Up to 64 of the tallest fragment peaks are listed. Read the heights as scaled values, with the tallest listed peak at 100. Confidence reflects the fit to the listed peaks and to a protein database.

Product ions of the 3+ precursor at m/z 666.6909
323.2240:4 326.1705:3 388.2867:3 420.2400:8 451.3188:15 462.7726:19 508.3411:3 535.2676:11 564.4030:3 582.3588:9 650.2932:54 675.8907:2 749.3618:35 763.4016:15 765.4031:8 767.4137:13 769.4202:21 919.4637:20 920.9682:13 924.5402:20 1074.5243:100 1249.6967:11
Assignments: 451.3188 = y1+, 582.3588 = y2+, 924.5402 = y4+, 462.7726 = y4++, 1249.6967 = y7+, 420.2400 = b1+, 535.2676 = b2+, 650.2932 = b3+, 749.3618 = b4+, 1074.5243 = b7+, 326.1705 = PLD internal
Proposed peptide: (+304.21)-DDDVPLDWRMK(+304.21), probability 99%
Modified residues: a TMTpro tag on the N-terminus and a TMTpro tag on K11
Molecular formula: C76[13C]14H142N18[15N]4O26S
Mass error: -1.4 ppm
Share of listed intensity explained: 73%
Protein: Bifunctional 3'-phosphoadenosine 5'-phosphosulfate synthase 2 (PAPSS2, O95340)
Taxon: Homo sapiens
Neutral mass: 1997.051 Da

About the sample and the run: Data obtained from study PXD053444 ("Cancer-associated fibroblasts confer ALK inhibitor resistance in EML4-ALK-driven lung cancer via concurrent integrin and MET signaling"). The analysed material came from Homo sapiens. Sample details: run type: fraction series; extract: whole proteome (no phospho-enrichment); tmt channels: vehicle (DMSO) or ALK inhibitor (AL1), monoculture or coculture with fibroblasts, 4 replicates each; fraction: 12. Digestion protease: trypsin. The mass spectrometer was Q Exactive.